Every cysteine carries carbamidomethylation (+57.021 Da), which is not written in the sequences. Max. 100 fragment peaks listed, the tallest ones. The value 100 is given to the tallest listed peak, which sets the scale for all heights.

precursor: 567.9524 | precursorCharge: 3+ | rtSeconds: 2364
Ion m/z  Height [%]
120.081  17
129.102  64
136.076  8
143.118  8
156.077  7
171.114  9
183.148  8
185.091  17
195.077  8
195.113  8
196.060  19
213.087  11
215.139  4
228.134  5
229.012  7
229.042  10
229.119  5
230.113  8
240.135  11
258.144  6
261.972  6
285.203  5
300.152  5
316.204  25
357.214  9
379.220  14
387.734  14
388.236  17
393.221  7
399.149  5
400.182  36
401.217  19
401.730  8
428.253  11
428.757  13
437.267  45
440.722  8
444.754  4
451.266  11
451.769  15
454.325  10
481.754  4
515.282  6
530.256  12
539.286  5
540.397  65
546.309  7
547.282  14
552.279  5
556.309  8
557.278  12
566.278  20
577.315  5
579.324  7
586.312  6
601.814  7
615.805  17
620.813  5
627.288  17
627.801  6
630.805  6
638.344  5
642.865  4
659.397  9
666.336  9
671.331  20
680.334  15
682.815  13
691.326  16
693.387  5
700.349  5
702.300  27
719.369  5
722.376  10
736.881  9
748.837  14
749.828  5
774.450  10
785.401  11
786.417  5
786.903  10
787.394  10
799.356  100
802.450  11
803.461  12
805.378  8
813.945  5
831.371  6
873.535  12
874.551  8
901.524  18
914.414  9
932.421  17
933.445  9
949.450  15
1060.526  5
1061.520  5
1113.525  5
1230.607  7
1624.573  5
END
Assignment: KEVAQDCTKAVELNP 0.99
Formula: C71H120N20O26S; Monoisotopic mass: 1700.8403 Da; Intensity explained: 18%; Backbone bonds with an ion: 13 of 14; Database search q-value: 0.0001; Organism: Homo sapiens; Stretches of unproven order: N14-P15
Assignments: y2 = 230.113; y14++ = 787.394; b2 = 258.144; b3 = 357.214; b4 = 428.253; b5 = 556.309; b6 = 671.331; b7 = 831.371; b8 = 932.421; b9 = 1060.526; b10++ = 566.278; b11 = 1230.607; b11++ = 615.805; b12++ = 680.334; b13++ = 736.881; y2-NH3 = 213.087; b2-H2O = 240.135; b5-NH3 = 539.286; b8-H2O = 914.414; b10-H2O = 1113.525; b10-H2O++ = 557.278; b9 13C = 1061.520

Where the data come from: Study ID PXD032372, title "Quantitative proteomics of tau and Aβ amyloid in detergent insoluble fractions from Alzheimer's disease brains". Species of origin: Homo sapiens. Conditions of this sample: material: frontal cortex; clinical group: Alzheimer's disease. Enzyme: Lys-N. Tandem mass spectra were obtained on Orbitrap Eclipse by means of HCD fragmentation.